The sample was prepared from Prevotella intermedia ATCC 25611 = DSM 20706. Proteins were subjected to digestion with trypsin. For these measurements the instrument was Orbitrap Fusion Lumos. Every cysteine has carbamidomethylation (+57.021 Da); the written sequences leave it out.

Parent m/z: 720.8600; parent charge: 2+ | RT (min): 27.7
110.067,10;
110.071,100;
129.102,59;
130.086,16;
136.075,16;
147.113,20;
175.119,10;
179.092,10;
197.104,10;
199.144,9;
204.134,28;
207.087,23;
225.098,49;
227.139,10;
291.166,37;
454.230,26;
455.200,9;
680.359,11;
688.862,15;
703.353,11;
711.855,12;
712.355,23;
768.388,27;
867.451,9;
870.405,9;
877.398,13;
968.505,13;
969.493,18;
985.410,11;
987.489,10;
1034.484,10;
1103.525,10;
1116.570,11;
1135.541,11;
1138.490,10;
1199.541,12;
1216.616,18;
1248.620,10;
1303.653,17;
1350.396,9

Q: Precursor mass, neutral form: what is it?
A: 1439.705 Da, i.e. (m/z − 1.00728) × 2.

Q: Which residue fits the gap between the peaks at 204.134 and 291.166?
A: A difference of 87.032 is observed; it matches serine (S), residue mass 87.032.

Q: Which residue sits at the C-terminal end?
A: K, lysine.

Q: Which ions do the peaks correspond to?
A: [(147.113, "y1+"), (204.134, "y2+"), (291.166, "y3+"), (454.230, "y4+"), (768.388, "y8+"), (867.451, "y9+"), (968.505, "y10+"), (1216.616, "y12+"), (1303.653, "y13+"), (225.098, "b2+"), (987.489, "b10+"), (129.102, "y1-H2O+"), (130.086, "y1-NH3+"), (207.087, "b2-H2O+"), (455.200, "b4-H2O+"), (870.405, "b9-H2O+"), (197.104, "a2+"), (711.855, "precursor-H2O++"), (110.071, "imm. H"), (136.075, "imm. Y")]

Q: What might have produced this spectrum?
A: HSTFTVGGTVYSGK (prob. 99%)